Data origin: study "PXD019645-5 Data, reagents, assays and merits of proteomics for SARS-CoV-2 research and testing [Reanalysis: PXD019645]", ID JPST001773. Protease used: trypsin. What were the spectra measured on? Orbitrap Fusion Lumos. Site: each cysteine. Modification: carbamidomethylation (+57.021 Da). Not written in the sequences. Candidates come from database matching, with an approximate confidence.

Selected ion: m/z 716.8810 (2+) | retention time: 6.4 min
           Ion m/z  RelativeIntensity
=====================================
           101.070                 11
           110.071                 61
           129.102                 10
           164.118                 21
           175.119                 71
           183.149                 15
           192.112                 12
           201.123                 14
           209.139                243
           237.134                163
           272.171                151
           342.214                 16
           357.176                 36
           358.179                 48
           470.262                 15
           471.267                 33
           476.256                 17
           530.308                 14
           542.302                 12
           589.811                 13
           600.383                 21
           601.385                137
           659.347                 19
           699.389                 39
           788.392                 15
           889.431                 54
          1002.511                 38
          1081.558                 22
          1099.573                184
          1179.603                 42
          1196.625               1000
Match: HVPPLTEEQLNR
Reliability: 99%
Competing matches: none found
Modified residues: none | Chemical formula: C62H101N19O20 | Precursor error: +0.3 ppm | Share of listed intensity explained: 77% | Precursor neutral mass: 1431.747 Da | Order not fixed by the main ion series: H1-V2, Q9-N11
Marked peaks: 1196.625 y10, 209.139 a2, 1099.573 y9, 237.134 b2, 175.119 y1, 110.071 Imm-H, 889.431 y7, 1179.603 y10-NH3, 1002.511 y8, 1081.558 y9-H2O, 659.347 y5, 788.392 y6, 530.308 y4, 589.811 y10-H2O 2+, 101.070 Imm-Q